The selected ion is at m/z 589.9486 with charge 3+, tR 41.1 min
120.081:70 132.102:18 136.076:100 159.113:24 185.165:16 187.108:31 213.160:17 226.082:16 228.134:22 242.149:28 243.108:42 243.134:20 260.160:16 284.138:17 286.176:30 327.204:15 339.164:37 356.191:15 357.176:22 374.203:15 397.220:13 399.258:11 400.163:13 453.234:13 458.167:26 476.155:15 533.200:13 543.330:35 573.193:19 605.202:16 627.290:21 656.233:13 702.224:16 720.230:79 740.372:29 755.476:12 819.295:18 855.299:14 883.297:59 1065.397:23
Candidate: M[+15.9949]PC[+57.0215]AEDYLSVVLNQL - 95%
Modified residues: oxidation on M1 and carbamidomethylation on C3
Formula: C76H122N18O26S2
Theoretical neutral mass: 1766.8219 Da
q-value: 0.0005
What each peak is: 132.102 y_1, 136.076 immonium Y, 242.149 y_2-H2O, 243.134 y_2-NH3, 260.160 y_2, 286.176 internal-SVV, 327.204 internal-VLN, 356.191 y_3-H2O, 357.176 y_3-NH3, 374.203 y_3, 399.258 internal-LSVV, 458.167 internal-PC[+57.0215]AE, 476.155 b_4, 573.193 internal-PC[+57.0215]AED, 605.202 b_5, 656.233 b_6-CH4SO, 702.224 b_6-H2O, 720.230 b_6, 819.295 b_7-CH4SO, 855.299 a_7, 883.297 b_7, 1065.397 b_9-H2O

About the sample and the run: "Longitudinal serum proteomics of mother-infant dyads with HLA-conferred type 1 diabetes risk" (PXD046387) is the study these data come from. organism=Homo sapiens. Sample conditions: material: serum; clinical group: HLA-conferred type 1 diabetes risk; time: time of delivery. The peptides come from proteins digested with trypsin. Data were collected with HCD fragmentation on Q Exactive HF.